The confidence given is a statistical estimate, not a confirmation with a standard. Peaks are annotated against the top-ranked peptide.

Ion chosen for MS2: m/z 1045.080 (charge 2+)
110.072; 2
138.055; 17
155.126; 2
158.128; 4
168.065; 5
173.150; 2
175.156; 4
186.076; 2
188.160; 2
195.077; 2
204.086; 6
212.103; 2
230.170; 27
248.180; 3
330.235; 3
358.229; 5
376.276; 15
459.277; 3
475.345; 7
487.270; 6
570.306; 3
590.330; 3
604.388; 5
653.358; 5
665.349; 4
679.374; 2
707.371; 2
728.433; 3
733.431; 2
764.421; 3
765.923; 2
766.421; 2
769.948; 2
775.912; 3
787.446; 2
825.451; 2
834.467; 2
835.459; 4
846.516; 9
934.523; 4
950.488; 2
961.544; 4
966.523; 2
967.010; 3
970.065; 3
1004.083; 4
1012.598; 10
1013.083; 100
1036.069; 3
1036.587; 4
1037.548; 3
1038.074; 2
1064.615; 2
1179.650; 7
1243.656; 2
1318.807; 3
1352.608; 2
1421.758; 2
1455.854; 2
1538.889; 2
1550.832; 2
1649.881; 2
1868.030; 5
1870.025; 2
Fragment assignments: [(376.276, "y1"), (475.345, "y2"), (604.388, "y3"), (733.431, "y4"), (846.516, "y5"), (961.544, "y6"), (1318.807, "y7"), (1455.854, "y8"), (728.433, "y8²⁺"), (358.229, "b1"), (487.270, "b2"), (1243.656, "b6"), (1538.889, "y9-CH4SO"), (570.306, "b3-CH4SO"), (707.371, "b4-CH4SO"), (1179.650, "b6-CH4SO"), (1550.832, "b9-CH4SO"), (330.235, "a1"), (459.277, "a2"), (1013.083, "prec-CH4SO²⁺"), (1036.069, "prec-H2O²⁺"), (110.072, "Imm-H"), (230.170, "whole tag")]
Peptide call: (+229.16)-QEM(+15.99)HK(+229.16)DLEEVK(+229.16) (confidence 99%)
Chemical formula: C82[13C]12H156N19[15N]3O28S
Theoretical neutral mass: 2088.1494 Da
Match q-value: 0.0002
Taxon: Bos taurus
Residues whose order the peaks leave open: none

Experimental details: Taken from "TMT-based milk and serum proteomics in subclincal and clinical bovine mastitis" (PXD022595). Source species: Bos taurus. Experimental condition: material: serum. The protein sample was treated with trypsin for digestion. Acquisition instrument: Q Exactive.